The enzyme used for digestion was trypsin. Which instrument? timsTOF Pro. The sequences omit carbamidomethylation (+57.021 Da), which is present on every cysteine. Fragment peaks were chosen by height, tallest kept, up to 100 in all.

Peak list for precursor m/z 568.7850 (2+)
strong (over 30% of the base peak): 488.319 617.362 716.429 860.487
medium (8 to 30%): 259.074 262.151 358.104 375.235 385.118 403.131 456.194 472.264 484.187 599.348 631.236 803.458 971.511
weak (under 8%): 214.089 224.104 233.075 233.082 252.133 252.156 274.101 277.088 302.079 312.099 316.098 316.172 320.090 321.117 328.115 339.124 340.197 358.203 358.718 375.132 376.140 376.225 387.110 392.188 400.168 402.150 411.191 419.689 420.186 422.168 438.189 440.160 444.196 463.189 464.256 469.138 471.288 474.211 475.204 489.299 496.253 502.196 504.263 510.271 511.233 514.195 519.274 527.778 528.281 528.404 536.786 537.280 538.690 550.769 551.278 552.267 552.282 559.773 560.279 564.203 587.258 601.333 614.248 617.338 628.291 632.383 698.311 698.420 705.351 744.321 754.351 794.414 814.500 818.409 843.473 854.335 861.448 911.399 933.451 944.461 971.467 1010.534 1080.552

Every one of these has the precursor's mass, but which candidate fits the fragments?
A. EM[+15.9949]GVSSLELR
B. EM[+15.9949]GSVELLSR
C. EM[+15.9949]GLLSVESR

B fits best. Matched b and y ions per candidate: 5 for A, 10 for B and 6 for C.

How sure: secure
Fragment assignments:
m/z 262.151: y2 +SR
m/z 375.235: y3 +L
m/z 488.319: y4 +L
m/z 617.362: y5 +E
m/z 716.429: y6 +V
m/z 358.718: y6²⁺
m/z 803.458: y7 +S
m/z 860.487: y8 +G
m/z 504.263: y9²⁺ +M[+15.9949]
m/z 277.088: b2 +EM[+15.9949]
m/z 471.288: y4-NH3
m/z 599.348: y5-H2O
m/z 698.420: y6-H2O
m/z 472.264: y9-CH4SO²⁺
m/z 259.074: b2-H2O
m/z 316.098: b3-H2O
m/z 403.131: b4-H2O
m/z 502.196: b5-H2O
m/z 631.236: b6-H2O
m/z 744.321: b7-H2O
m/z 536.786: precursor-CH4SO²⁺